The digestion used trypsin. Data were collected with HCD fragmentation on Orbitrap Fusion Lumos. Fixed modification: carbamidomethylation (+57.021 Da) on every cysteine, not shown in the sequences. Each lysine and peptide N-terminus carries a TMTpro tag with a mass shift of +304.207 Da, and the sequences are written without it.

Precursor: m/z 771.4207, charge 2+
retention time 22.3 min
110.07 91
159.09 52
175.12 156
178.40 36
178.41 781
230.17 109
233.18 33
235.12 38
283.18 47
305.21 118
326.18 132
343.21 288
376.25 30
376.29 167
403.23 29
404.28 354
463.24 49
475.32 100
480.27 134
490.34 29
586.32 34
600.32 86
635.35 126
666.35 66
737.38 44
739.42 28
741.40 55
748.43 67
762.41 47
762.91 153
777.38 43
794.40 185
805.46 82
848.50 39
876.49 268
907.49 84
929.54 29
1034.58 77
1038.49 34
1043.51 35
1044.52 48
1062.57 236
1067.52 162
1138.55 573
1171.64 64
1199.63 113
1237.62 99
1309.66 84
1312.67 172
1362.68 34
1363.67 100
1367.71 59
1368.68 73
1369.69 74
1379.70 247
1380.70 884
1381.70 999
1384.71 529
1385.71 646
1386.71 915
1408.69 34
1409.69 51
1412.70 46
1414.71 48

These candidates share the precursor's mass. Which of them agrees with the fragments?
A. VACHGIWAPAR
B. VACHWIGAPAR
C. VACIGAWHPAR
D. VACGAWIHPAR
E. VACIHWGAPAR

C

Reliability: 99%
Assigned peaks: [(175.12, "y1"), (343.21, "y3"), (480.27, "y4"), (666.35, "y5"), (737.38, "y6"), (794.40, "y7"), (907.49, "y8"), (1067.52, "y9"), (1138.55, "y10"), (404.28, "b1"), (475.32, "b2"), (635.35, "b3"), (748.43, "b4"), (805.46, "b5"), (876.49, "b6"), (1062.57, "b7"), (1199.63, "b8"), (600.32, "b8^2"), (326.18, "y3-NH3"), (463.24, "y4-NH3"), (777.38, "y7-NH3"), (376.29, "a1"), (848.50, "a6"), (1034.58, "a7"), (1171.64, "a8"), (762.41, "parent-H2O^2"), (762.91, "parent-NH3^2"), (110.07, "imm H"), (159.09, "imm W"), (305.21, "whole tag")]